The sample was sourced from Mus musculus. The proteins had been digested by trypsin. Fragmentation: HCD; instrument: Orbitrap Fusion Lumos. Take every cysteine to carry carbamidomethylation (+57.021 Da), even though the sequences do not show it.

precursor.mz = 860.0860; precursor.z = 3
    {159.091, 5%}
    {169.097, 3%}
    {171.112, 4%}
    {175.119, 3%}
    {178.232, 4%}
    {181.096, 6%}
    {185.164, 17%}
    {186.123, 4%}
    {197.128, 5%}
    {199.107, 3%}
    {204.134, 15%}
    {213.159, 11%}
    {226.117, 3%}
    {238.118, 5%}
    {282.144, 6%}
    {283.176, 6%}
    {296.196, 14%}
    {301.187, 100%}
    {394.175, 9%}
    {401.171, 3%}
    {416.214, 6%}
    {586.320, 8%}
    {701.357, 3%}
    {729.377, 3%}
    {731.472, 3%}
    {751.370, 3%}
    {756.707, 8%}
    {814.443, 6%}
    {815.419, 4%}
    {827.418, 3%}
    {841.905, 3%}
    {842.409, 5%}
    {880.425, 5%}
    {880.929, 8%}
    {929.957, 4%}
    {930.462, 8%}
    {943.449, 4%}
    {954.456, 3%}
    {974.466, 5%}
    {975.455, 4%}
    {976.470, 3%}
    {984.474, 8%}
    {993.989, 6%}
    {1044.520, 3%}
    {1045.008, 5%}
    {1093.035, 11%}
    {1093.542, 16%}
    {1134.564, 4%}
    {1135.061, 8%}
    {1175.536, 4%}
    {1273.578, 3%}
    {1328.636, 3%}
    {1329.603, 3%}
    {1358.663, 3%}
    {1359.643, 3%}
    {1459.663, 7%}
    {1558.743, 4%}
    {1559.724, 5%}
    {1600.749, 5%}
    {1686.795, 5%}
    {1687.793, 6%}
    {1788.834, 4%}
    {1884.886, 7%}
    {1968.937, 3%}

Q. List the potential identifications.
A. VLT(ph)PTQVMNRPSSISWDGLDPGK (0.99)

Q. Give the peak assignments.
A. [(301.187, "y3"), (185.164, "a2"), (1093.542, "y20 2+ 13C"), (204.134, "y2"), (296.196, "b3-H3PO4"), (213.159, "b2"), (1093.035, "y20 2+"), (394.175, "b3"), (586.320, "y6"), (1135.061, "y21-H3PO4 2+ 13C"), (930.462, "b16-H2O 2+"), (880.929, "y16 2+ 13C"), (416.214, "y4"), (283.176, "y3-H2O"), (993.989, "y18 2+"), (181.096, "int(PT-H2O)"), (880.425, "y16 2+"), (974.466, "y9"), (159.091, "imm. W"), (929.957, "y17 2+"), (1134.564, "y21-H3PO4 2+"), (186.123, "y2-H2O"), (171.112, "int(GL)"), (1968.937, "y18-H2O"), (199.107, "int(PT)"), (701.357, "y7"), (827.418, "precursor-H3PO4 3+"), (1358.663, "y13"), (1044.520, "y19 2+")]